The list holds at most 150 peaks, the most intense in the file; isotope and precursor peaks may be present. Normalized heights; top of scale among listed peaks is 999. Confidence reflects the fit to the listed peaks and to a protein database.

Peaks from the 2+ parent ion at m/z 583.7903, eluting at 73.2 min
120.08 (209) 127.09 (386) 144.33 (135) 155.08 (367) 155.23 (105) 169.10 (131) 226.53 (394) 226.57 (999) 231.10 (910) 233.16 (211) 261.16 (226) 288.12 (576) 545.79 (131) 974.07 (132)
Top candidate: IFYSSPAIGPD [80%] or none of these [20%]
Observed mass: 1165.566 Da
Peak identities:
m/z 231.10: y2
m/z 288.12: y3
m/z 261.16: b2
m/z 233.16: a2
m/z 127.09: int GP-CO
m/z 155.08: int GP
m/z 169.10: int PA
m/z 120.08: F immonium

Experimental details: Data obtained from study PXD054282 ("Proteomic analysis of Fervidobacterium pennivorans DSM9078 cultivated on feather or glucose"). Species sampled: Fervidobacterium pennivorans DSM 9078. Experimental condition: strain: DSM 9078; genome: CP003260. The proteins underwent trypsin digestion. Spectra from Orbitrap Exploris 480.